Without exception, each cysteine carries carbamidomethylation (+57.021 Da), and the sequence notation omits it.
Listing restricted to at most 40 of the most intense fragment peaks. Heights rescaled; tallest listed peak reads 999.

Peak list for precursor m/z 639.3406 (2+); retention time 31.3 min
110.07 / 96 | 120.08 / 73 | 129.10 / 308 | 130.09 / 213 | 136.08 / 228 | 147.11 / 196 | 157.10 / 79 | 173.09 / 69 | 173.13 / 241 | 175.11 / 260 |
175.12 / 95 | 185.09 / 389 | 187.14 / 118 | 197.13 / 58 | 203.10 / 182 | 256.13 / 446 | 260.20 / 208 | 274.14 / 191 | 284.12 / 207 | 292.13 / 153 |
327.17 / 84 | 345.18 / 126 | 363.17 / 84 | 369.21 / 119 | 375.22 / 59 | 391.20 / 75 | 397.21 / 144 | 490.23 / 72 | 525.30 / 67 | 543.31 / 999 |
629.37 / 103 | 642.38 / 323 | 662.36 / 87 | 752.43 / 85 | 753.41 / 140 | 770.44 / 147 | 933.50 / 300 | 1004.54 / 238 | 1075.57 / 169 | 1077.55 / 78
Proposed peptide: TTAAYQVPADIK [firm, 99%]
Modifications: none
Molecular formula: C57H92N14O19
Calculated monoisotopic mass: 1276.6663 Da
Precursor mass error: +0.3 ppm
Explained intensity: 85%
Cleavages seen: 9 of 11
Protein match: Cell surface protein (CUC04_06505, A0A2G9II70)
Observed mass: 1276.667 Da
Order not fixed by the main ion series: P8-A9
Fragment matches:
147.11	y1 +K
260.20	y2 +I
375.22	y3 +D
543.31	y5 +PA
642.38	y6 +V
770.44	y7 +Q
933.50	y8 +Y
1004.54	y9 +A
1075.57	y10 +A
203.10	b2 +TT
274.14	b3 +A
345.18	b4 +A
129.10	y1-H2O
130.09	y1-NH3
525.30	y5-H2O
752.43	y7-H2O
753.41	y7-NH3
185.09	b2-H2O
256.13	b3-H2O
327.17	b4-H2O
490.23	b5-H2O
175.11	a2
173.09	internal TA
197.13	internal VP
284.12	internal PAD
292.13	internal YQ
363.17	internal AYQ
391.20	internal YQV
397.21	internal PADI
136.08	imm. Y

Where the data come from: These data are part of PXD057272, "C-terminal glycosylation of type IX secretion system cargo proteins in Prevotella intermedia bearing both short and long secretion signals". Taxon: Prevotella intermedia ATCC 25611 = DSM 20706. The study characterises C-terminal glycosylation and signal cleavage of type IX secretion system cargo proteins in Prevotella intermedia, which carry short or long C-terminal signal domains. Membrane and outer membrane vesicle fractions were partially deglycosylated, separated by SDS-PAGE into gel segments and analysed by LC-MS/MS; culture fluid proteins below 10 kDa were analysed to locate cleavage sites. The protein sample was treated with trypsin for digestion. The measurements were made on Orbitrap Fusion Lumos.